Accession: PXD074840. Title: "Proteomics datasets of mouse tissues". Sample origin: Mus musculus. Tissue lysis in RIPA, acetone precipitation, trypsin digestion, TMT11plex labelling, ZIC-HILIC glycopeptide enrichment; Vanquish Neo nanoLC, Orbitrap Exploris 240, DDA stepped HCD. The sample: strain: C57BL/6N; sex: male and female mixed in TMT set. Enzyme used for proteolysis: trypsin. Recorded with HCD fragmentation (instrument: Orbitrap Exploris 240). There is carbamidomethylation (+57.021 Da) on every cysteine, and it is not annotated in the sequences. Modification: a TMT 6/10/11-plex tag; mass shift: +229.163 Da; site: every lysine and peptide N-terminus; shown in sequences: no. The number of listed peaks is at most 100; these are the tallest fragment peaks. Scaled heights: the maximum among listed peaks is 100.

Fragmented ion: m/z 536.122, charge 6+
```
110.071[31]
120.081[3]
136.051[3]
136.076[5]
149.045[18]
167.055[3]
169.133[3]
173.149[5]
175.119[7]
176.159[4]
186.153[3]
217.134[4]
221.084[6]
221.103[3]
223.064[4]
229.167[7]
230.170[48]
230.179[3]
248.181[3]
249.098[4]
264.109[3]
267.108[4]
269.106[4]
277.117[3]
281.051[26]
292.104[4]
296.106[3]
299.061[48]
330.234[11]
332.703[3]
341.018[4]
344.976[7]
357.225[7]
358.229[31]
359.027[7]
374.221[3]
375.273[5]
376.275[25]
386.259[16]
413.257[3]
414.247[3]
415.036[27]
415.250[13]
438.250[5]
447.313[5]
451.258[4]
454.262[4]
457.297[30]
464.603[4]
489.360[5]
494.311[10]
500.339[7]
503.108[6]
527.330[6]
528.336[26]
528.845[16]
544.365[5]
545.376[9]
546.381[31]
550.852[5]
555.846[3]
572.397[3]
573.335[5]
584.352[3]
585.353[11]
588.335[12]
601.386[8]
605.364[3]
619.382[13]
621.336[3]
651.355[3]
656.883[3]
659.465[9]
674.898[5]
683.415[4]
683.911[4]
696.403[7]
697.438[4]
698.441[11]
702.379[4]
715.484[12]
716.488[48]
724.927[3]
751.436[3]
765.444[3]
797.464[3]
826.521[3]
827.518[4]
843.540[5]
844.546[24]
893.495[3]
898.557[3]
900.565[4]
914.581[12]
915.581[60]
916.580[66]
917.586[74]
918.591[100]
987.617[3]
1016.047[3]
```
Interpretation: GVAM[Oxidation]NPVEHPFGGGNHQHIGKPSTIR
Posterior probability: 0.45
Competing matches: GVAMNPVEH[Oxidation]PFGGGNHQHIGKPSTIR (confidence 0.15); GVAMNPVEHPFGGGNH[Oxidation]QHIGKPSTIR (confidence 0.15); GVAMNP[Oxidation]VEHPFGGGNHQHIGKPSTIR (confidence 0.10); another sequence or form (confidence 0.15)
Observed mass: 3210.688 Da
Assignments under the best match:
| m/z | ion |
|---|---|
| 110.071 | immonium H |
| 120.081 | immonium F |
| 175.119 | y1 |
| 230.170 | intact tag |
| 386.259 | b2 |
| 413.257 | y9(3+) |
| 457.297 | b3 |
| 494.311 | y7(2+) |
| 550.852 | y8(2+) |
| 573.335 | y5 |
| 619.382 | y9(2+) |
| 674.898 | y10-NH3(2+) |
| 683.415 | y10(2+) |
| 683.911 | y10(2+) 13C |
| 987.617 | y7 |